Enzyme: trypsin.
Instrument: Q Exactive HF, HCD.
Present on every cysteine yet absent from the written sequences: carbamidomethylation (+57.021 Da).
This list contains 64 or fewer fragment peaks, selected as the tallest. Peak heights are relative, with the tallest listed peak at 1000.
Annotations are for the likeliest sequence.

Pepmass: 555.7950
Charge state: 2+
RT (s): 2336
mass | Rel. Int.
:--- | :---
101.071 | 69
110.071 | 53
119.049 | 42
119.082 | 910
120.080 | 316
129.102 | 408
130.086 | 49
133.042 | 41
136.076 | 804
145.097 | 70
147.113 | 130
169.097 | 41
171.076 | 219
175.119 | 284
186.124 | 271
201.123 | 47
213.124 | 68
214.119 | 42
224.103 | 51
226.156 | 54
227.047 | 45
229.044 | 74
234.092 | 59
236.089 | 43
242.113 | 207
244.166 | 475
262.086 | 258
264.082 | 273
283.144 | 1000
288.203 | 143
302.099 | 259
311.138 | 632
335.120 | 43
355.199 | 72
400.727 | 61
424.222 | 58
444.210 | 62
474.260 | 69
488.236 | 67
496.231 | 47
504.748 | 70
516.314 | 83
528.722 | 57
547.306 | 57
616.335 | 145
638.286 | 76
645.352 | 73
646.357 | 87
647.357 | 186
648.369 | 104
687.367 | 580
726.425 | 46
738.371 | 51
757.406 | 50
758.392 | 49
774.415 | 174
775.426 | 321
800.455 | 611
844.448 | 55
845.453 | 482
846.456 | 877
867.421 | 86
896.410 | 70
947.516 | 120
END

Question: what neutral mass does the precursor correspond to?
Applying (m/z − 1.00728) × 2 yields 1109.575 Da.

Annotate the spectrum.
a2 283.144, immonium Y 136.076, b2 311.138, y7 800.455, y6 687.367, y2 244.166, y1-H2O 129.102, immonium F 120.080, y5 616.335, y1 147.113, y8 947.516, b7 867.421, y3-H2O 355.199, y8(2+) 474.260, y4 488.236, internal AKDE 444.210, y7(2+) 400.727, b3 424.222, y2-H2O 226.156, b6 738.371, y1-NH3 130.086

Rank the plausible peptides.
YFIAKDEPK
How sure: 0.99
Not ruled out: n/a

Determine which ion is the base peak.
m/z 283.144 is due to a2, that is, the first 2 residues (YF), charge 1+, minus CO.

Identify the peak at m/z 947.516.
The ion y8 accounts for m/z 947.516: the last 8 residues (FIAKDEPK), charge 1+.